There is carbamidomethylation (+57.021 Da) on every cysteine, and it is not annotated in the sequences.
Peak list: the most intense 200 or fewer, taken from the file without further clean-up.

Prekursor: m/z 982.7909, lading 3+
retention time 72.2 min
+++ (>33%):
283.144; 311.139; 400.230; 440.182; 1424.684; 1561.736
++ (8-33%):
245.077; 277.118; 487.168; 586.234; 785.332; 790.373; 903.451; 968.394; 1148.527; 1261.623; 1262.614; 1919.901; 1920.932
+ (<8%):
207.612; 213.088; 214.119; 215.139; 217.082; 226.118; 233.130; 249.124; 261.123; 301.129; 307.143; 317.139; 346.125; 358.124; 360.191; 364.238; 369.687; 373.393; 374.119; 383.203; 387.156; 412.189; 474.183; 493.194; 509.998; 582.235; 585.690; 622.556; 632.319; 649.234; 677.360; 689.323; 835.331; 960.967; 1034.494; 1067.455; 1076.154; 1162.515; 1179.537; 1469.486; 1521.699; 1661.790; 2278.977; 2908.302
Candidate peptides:
#1 YFEITDEQPYVHYINMLTSSDPQR: 0.99
Modifications: none | Molecular formula: C132H192N32O43S | Protein: Coronin (A0A3Q0KCF9) | Protein positions: 287-310 | Protein's organism: Schistosoma mansoni | Observed mass: 2945.351 Da | Residues whose order the peaks leave open: Y1-F2, I4-Q8, P9-V11, S19-D21, P22-R24
Marked peaks:
m/z 213.088: int. DP
m/z 215.139: int. IT
m/z 217.082: int. TD
m/z 226.118: int. QP
m/z 233.130: int. PY-CO
m/z 245.077: int. DE
m/z 249.124: y4-H2O++
m/z 261.123: int. PY
m/z 277.118: int. FE
m/z 283.144: a2+
m/z 301.129: int. HY
m/z 311.139: b2+
m/z 346.125: int. TDE
m/z 360.191: int. PYV
m/z 383.203: y3-NH3+
m/z 400.230: y3+
m/z 412.189: a3+
m/z 440.182: b3+
m/z 474.183: int. TDEQ
m/z 689.323: y6+
m/z 790.373: y7+
m/z 903.451: y8+
m/z 960.967: y16++
m/z 1034.494: y9+
m/z 1148.527: y10+
m/z 1261.623: y11+
m/z 1424.684: y12+
m/z 1561.736: y13+
m/z 1920.932: y16+

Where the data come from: The sample originates from Schistosoma mansoni. The sample: material: esophageal fragment; time: adult, 45 days after mouse infection. Peptides were generated by digestion with trypsin.